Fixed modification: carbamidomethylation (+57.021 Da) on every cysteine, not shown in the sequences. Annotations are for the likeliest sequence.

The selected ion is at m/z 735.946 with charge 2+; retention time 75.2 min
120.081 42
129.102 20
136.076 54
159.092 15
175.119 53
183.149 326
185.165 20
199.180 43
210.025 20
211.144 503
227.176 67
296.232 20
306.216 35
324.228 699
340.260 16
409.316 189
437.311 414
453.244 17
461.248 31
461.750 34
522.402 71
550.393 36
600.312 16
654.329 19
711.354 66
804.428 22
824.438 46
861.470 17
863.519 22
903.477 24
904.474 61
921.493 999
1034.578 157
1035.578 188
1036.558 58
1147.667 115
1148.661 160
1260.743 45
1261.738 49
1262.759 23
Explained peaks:
175.119 y1
654.329 y5
711.354 y6
824.438 y7
921.493 y8
461.248 y8++
1034.578 y9
1147.667 y10
1260.743 y11
211.144 b2
324.228 b3
437.311 b4
550.393 b5
904.474 y8-NH3
306.216 b3-H2O
183.149 a2
296.232 a3
409.316 a4
522.402 a5
199.180 int(IL-CO)
227.176 int(IL)
340.260 int(ILL)
453.244 int(PLGGQ)
600.312 int(PLGGQF)
120.081 imm. F
461.750 y8++ 13C
1035.578 y9 13C
1148.661 y10 13C
1261.738 y11 13C
First choice: LPILLPLGGQFFR (99%)
Elemental formula: C73H115N17O15
Calculated monoisotopic mass: 1469.8759 Da
Backbone bonds with an ion: 8 of 12
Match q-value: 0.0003
Precursor neutral mass: 1469.877 Da

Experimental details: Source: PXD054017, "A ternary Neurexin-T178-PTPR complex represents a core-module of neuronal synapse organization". Species in the dataset: Mus musculus and Rattus norvegicus. The proteins had been digested by trypsin.